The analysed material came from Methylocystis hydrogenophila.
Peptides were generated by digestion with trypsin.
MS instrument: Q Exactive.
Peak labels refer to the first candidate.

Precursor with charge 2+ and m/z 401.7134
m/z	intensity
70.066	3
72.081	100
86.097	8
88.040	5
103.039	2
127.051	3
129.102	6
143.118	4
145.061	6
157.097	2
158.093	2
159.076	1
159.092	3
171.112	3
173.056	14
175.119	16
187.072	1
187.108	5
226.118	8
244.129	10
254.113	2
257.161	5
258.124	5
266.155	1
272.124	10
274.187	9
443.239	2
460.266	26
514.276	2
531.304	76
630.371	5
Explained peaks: 175.119 [y1] | 274.187 [y2] | 460.266 [y3] | 531.304 [y4] | 266.155 [y4(2+)] | 630.371 [y5] | 173.056 [b2] | 272.124 [b3] | 158.093 [y1-NH3] | 257.161 [y2-NH3] | 443.239 [y3-NH3] | 514.276 [y4-NH3] | 254.113 [b3-H2O] | 88.040 [a1] | 145.061 [a2] | 244.129 [a3] | 129.102 [internal-GV-CO] | 143.118 [internal-VA-CO] | 157.097 [internal-GV] | 171.112 [internal-VA] | 258.124 [internal-AW] | 72.081 [immonium V] | 159.092 [immonium W]
Possible identities:
  DGVAWVR, 99%
PTMs: none | Precursor mass error: -1.4 ppm | Bond coverage: 5 of 6 | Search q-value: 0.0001 | Neutral mass: 801.412 Da | Order not shown by the fragments: D1-G2